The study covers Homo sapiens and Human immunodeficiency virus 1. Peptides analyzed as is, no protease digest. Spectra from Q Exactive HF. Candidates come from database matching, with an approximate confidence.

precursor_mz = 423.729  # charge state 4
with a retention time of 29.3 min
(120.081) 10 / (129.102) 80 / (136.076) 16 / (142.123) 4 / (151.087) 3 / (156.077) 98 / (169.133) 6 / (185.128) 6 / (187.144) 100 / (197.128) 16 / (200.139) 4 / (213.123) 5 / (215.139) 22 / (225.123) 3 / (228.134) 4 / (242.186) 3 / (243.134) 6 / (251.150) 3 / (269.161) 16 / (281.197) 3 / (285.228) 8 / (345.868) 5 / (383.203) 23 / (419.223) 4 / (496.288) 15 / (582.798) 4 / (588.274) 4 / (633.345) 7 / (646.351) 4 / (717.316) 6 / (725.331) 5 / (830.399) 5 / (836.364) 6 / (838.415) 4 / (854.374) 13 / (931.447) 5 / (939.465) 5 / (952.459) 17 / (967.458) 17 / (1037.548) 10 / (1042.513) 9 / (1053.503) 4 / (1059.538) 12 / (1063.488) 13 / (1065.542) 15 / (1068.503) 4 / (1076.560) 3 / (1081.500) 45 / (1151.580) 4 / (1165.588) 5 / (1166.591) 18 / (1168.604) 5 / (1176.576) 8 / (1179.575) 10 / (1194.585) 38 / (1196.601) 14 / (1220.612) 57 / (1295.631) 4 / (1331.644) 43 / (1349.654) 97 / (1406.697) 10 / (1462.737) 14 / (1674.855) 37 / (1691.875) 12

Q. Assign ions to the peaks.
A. 156.077 y1, 187.144 internal-TI-CO, 197.128 internal-TI-H2O, 200.139 internal-IN-CO, 213.123 b2-NH3, 215.139 internal-TI, 225.123 internal-IE-H2O, 228.134 internal-IN, 243.134 internal-IE, 251.150 y2-H2O, 269.161 y2, 383.203 y3, 419.223 precursor-H2O++++, 496.288 y4, 633.345 y5, 1042.513 b10-NH3, 1059.538 b10, 1076.560 y9, 1168.604 a11, 1179.575 b11-NH3, 1196.601 b11, 1220.612 y11, 1331.644 y12-H2O, 1349.654 y12, 1406.697 b13-NH3, 1462.737 y13, 1691.875 precursor

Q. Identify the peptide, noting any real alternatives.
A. KTIEGSGRTEHINIH (prob. 90%)

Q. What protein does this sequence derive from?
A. Hematopoietic lineage cell-specific protein (HCLS1, P14317, Homo sapiens), residues 41 to 55.